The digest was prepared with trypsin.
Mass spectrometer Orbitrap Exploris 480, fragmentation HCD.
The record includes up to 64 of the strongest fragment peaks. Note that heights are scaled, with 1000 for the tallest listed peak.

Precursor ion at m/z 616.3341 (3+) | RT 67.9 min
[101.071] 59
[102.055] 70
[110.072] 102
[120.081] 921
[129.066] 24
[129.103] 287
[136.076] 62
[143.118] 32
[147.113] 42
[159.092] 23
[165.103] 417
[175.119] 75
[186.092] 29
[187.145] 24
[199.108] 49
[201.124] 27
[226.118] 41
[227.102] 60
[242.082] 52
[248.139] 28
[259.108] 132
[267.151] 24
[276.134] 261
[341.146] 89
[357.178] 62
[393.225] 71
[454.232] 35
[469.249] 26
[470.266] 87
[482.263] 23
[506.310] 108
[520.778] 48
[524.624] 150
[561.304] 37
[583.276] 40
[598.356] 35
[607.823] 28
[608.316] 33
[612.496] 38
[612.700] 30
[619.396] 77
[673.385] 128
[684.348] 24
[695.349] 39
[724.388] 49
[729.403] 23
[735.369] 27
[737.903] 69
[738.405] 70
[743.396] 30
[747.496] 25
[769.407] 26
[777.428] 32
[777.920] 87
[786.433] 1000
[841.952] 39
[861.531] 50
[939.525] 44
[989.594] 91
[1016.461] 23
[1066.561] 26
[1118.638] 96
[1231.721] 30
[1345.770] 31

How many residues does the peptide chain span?
Residue count: 15.

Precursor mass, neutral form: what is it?
In daltons, 1845.980, from (m/z − 1.00728) × 3.

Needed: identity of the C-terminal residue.
R, arginine.

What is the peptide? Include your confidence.
FQPENLEQNKIIFAR, very high

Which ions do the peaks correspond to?
101.071 (imm Q), 102.055 (imm E), 120.081 (imm F), 175.119 (y1), 199.108 (internal PE-28), 226.118 (internal QP), 227.102 (internal PE), 248.139 (a2), 259.108 (b2-17), 276.134 (b2), 341.146 (internal PEN), 357.178 (internal ENL), 393.225 (y3), 454.232 (internal PENL), 506.310 (y4), 524.624 (y13(3+)), 583.276 (internal PENLE), 619.396 (y5), 673.385 (y11(2+)), 729.403 (y12-17(2+)), 737.903 (y12(2+)), 738.405 (y12(2+) 13C), 747.496 (y6), 777.428 (y13-18(2+)), 777.920 (y13-17(2+)), 786.433 (y13(2+)), 841.952 (y14-17(2+)), 861.531 (y7), 989.594 (y8), 1118.638 (y9), 1231.721 (y10), 1345.770 (y11)